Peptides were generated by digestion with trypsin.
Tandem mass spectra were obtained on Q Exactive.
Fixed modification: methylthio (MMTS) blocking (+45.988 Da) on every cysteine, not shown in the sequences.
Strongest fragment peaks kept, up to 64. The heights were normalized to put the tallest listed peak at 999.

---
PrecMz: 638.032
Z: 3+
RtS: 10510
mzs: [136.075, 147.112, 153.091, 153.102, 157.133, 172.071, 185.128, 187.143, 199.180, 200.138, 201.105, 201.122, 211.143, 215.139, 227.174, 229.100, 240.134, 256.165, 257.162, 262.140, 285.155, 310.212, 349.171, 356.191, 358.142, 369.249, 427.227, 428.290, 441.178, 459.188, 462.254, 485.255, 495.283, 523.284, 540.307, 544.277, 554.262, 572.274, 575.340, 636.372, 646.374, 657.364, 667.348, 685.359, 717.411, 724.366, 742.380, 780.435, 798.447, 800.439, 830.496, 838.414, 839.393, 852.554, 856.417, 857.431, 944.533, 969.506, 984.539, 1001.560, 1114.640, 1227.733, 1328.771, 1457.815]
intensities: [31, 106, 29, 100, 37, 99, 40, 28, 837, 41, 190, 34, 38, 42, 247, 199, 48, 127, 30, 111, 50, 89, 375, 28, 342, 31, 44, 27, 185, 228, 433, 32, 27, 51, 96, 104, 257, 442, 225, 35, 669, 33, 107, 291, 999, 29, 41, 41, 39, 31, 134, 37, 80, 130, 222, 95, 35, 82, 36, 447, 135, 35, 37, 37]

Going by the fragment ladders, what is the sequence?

The uncharged mass of the precursor at m/z 638.032 (3+) is 1911.074 Da.

Start at 19.018 (water plus a proton) and follow the y series from the C-terminus:
y1 147.112: +128.094 = K
y2 262.140: +115.028 = D
y3 349.171: +87.031 = S
y4 462.254: +113.083 = L/I
y5 575.340: +113.086 = L/I
y6 646.374: +71.034 = A
y7 717.411: +71.037 = A
y8 830.496: +113.085 = L/I
y9 944.533: +114.037 = N
y10 1001.560: +57.027 = G
y11 1114.640: +113.080 = L/I
y12 1227.733: +113.093 = L/I
y13 1328.771: +101.038 = T
y14 1457.815: +129.044 = E
Taking the last y ion from MH+ leaves 454.27 = a gap of unknown composition

b series read N-terminus first; origin at a proton (1.007):
b2 227.174: +226.167 = possibly L/I + L/I
b? 685.359: +458.185 = a gap of unknown composition
b? 798.447: +113.088 = L/I

From b 227.174, y 1457.815 and the neutral mass: 228.10 = a mass that would fit D + L/I, or E + V, or M + P, or N + N

These singly charged ions give only part of the sequence: [226.167 Da][228.10 Da]ETLLGNLAALLSDK. Mass does not tell L from I, so L stands for either.

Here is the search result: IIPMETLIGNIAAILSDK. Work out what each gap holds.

- II: calculated 226.168, observed 226.167
- PM: calculated 228.093, observed 228.10
Peptide mass: 1911.075 Da (calculated).

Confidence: 99%
Assigned peaks:
147.112,y1
157.133,internal IA-CO
172.071,internal GN
185.128,internal IA
187.143,internal TL-CO
199.180,a2
201.105,internal PM-CO
201.122,internal LS
211.143,internal IP
215.139,internal TL
227.174,b2
229.100,internal PM
256.165,internal IAA
262.140,y2
285.155,internal IGN
349.171,y3
356.191,internal GNIA
358.142,internal PME
369.249,internal IAAI
459.188,internal PMET
462.254,y4
572.274,internal PMETL
575.340,y5
646.374,y6
657.364,a6
667.348,b6-H2O
685.359,b6
717.411,y7
780.435,b7-H2O
798.447,b7
830.496,y8
944.533,y9
984.539,y10-NH3
1001.560,y10
1114.640,y11
1227.733,y12
1328.771,y13
1457.815,y14